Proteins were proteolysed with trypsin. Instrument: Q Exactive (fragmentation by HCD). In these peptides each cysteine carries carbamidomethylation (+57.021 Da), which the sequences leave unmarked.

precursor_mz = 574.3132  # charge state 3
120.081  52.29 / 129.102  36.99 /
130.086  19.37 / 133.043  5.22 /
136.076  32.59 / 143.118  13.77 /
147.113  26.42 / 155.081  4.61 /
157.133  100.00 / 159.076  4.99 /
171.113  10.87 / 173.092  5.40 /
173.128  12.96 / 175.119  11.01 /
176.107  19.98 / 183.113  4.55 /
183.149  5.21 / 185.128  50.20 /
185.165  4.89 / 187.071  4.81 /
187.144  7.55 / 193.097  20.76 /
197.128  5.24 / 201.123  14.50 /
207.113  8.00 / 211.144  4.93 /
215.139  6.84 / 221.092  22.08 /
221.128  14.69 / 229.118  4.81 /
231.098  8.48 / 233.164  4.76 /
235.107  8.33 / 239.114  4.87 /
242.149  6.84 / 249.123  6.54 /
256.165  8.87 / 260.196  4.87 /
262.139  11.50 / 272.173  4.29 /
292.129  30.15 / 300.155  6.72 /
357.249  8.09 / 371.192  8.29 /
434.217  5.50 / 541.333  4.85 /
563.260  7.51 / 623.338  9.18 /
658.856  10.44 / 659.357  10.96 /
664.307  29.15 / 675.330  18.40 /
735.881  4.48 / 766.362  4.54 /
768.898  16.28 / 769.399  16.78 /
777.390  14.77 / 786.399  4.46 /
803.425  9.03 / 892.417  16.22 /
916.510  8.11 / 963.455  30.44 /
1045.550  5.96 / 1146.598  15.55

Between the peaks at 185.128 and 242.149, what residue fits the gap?
Observed difference: 57.021. Matching residue: glycine (G). Residue mass: 57.021.

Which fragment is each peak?
147.113 y1 +K, 262.139 y2 +D, 675.330 y6, 803.425 y7 +K, 916.510 y8 +L, 1045.550 y9 +E, 1146.598 y10 +T, 623.338 y11^2 +V, 658.856 y12^2 +A, 768.898 y14^2 +GY, 185.128 b2 +AL, 242.149 b3 +G, 129.102 y1-18, 130.086 y1-17, 786.399 y7-17, 157.133 a2, 292.129 GYA internal, 136.076 imm(Y), 659.357 y12^2 M+1, 769.399 y14^2 M+1

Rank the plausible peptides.
ALGYAVTELKGENLDK
Posterior probability: 0.90
Other contenders: none close